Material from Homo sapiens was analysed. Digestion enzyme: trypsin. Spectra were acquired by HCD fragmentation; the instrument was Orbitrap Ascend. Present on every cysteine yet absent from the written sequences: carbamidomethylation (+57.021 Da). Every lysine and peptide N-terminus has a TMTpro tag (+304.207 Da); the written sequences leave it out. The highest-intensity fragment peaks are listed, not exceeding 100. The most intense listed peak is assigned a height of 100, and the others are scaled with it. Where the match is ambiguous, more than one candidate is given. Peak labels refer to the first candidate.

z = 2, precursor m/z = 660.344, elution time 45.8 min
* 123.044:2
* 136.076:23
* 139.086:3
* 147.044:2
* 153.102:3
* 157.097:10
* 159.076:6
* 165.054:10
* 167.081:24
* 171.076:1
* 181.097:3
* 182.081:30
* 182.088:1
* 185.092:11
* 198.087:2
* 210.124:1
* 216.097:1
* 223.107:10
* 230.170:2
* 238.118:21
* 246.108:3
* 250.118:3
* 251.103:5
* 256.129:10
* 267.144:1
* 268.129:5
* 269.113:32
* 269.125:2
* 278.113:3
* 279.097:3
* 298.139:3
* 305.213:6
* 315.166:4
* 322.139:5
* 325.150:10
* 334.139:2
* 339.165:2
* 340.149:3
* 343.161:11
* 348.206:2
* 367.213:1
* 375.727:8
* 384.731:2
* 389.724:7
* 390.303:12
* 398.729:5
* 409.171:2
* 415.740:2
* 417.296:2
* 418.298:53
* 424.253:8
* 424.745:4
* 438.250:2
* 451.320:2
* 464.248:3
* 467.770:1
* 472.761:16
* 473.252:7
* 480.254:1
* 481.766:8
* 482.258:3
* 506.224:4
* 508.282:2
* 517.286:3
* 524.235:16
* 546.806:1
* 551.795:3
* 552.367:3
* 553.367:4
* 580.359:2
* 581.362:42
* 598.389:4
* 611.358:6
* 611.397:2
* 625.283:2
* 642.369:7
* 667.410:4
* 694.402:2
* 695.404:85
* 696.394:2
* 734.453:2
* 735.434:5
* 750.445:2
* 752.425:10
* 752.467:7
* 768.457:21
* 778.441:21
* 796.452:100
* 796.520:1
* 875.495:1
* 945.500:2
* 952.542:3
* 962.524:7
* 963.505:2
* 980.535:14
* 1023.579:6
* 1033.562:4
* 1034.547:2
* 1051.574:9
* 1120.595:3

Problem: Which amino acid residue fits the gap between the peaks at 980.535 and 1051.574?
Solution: The difference is 71.039, which corresponds to alanine (A), residue mass 71.037.

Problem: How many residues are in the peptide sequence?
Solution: 9 residues long.

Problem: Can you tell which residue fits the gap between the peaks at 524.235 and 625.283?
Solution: The residue matching the gap of 101.048 is threonine (T), residue mass 101.048.

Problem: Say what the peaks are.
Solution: 182.08 is y1 +Y; 269.11 is y2 +S; 340.15 is y3 +A; 524.24 is y5 +PS; 625.28 is y6 +T; 418.30 is b1 +I; 581.36 is b2 +Y; 695.40 is b3 +N; 796.45 is b4 +T; 980.54 is b6 +PS; 1051.57 is b7 +A; 251.10 is y2-18; 322.14 is y3-18; 409.17 is y4-18; 506.22 is y5-18; 778.44 is b4-18; 875.50 is b5-18; 962.52 is b6-18; 963.51 is b6-17; 1033.56 is b7-18; 1034.55 is b7-17; 1120.60 is b8-18; 390.30 is a1; 553.37 is a2; 667.41 is a3; 768.46 is a4; 952.54 is a6; 1023.58 is a7; 157.10 is int. PS-28; 159.08 is int. SA; 167.08 is int. PS-18; 185.09 is int. PS; 198.09 is int. NT-18; 216.10 is int. NT; 238.12 is int. PSA-18; 246.11 is int. SAS; 250.12 is int. YN-28; 256.13 is int. PSA; 278.11 is int. YN; 343.16 is int. PSAS; 136.08 is Imm-Y; 305.21 is tag ion

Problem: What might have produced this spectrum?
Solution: IYNTPSASY
Reliability: 99%

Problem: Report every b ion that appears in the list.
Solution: b1, b2, b3, b4, b6 and b7.

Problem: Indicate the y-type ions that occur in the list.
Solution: y1, y2, y3, y5 and y6.

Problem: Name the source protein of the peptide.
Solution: Neural cell adhesion molecule 1 (NCAM1, P13591), residues 465 to 473.